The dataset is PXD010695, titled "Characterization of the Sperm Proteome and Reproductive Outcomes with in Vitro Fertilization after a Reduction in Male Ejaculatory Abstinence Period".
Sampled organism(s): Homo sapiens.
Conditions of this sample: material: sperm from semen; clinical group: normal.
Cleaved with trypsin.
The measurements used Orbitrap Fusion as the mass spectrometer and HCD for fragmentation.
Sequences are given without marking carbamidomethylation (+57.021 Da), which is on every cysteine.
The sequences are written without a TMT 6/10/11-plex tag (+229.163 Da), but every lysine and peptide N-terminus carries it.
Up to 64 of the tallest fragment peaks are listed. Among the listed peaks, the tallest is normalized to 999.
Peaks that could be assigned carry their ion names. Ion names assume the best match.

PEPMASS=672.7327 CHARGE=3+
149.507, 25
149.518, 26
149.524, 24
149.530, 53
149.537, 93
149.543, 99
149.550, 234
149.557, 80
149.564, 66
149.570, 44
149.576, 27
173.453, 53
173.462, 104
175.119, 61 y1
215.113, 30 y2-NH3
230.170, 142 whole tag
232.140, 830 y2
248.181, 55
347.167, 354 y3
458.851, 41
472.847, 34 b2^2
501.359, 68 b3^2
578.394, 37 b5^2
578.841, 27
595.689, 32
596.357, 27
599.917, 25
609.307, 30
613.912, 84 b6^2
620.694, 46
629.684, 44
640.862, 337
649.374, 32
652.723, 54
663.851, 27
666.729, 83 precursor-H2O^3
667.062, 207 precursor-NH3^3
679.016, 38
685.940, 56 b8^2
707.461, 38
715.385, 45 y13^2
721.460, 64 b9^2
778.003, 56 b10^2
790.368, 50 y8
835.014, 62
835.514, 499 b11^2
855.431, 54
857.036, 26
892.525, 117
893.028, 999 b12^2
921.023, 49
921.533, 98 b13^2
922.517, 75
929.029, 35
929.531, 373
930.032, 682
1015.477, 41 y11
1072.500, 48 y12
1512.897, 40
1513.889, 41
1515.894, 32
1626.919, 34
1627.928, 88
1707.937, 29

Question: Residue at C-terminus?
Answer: R, arginine.

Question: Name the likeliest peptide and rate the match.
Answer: KKGPGAGSALDDGR (0.99)

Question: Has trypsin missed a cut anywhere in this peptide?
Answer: 2 altogether: after K1 and K2.

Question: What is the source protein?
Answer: AP-2 complex subunit alpha-1 (AP2A1, O95782), residues 619 to 632.